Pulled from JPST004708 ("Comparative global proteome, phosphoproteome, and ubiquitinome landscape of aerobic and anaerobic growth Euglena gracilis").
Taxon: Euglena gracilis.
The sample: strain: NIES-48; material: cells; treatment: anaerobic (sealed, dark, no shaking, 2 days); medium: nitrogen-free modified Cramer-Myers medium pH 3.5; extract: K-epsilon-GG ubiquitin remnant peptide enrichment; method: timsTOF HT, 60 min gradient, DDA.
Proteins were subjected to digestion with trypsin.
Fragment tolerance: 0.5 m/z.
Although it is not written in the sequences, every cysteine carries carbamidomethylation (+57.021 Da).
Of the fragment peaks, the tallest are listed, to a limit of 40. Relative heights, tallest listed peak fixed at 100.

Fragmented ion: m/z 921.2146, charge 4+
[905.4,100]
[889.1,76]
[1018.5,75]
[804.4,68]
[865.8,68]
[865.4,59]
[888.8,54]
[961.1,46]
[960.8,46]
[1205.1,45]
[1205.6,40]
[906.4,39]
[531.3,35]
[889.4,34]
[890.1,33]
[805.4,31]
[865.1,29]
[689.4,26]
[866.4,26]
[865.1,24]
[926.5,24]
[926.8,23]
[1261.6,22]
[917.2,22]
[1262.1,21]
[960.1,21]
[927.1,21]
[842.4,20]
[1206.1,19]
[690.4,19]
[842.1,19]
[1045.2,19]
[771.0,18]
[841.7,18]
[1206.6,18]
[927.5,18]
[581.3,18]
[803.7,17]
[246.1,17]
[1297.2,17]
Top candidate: WDAHYGFGNIAVIATNIEHEAVLAAITDSAWVAR (fairly confident)
Modified residues: none
Elemental formula: C168H249N45O49
Precursor error: -2.2 ppm
Matched intensity: 53%
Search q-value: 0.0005
Source protein: Ubiquinol-cytochrome-c reductase complex core protein 2, mitochondrial (P43265)
Location: 231-264
Fragment matches:
y2+: 246.1
y4+: 531.3
b10++ or y11++: 581.3
y6+: 689.4
b21+++: 771.0
b22+++: 803.7
y7+: 804.4
y7+ isotope: 805.4
b24+++: 865.4
b25+++: 889.1
y8+: 905.4
y8+ isotope: 906.4
b26+++: 926.5
b27+++: 960.1
y9+: 1018.5
b22++: 1205.1
b23++ or y24++: 1261.6
b24++: 1297.2